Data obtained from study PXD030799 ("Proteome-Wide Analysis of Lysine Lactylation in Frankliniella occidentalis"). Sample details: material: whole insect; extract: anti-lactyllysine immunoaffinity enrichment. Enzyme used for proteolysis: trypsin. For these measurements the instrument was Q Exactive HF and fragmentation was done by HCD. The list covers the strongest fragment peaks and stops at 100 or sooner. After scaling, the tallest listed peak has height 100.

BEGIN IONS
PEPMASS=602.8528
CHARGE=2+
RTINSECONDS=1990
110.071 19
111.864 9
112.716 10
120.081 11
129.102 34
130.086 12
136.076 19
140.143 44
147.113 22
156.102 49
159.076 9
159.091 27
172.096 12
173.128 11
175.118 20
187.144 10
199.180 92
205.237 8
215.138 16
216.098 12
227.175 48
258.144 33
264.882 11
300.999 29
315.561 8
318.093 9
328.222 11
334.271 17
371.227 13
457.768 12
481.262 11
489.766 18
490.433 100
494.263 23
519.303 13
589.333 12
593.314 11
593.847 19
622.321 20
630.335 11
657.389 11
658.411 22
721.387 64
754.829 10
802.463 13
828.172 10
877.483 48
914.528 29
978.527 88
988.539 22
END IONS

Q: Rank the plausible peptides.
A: ILTGVVQK(+72.02)M(+15.99)K
Reliability: strong, 90%
Other candidates: none in contention

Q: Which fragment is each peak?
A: 129.102 (y1-18), 130.086 (y1-17), 147.113 (y1), 199.180 (a2), 227.175 (b2), 258.144 (int TGV), 328.222 (b3), 371.227 (int LTGV), 457.768 (y8-64^2), 489.766 (y8^2), 494.263 (y3), 593.847 (prec-18^2), 622.321 (y4), 657.389 (y5-64), 721.387 (y5), 877.483 (y7), 914.528 (y8-64), 978.527 (y8)

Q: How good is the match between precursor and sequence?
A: The m/z calculates to 602.8521, so the error is +1.1 ppm.

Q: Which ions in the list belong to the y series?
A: y1, y3, y4, y5, y7 and y8.

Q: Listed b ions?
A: b2 and b3.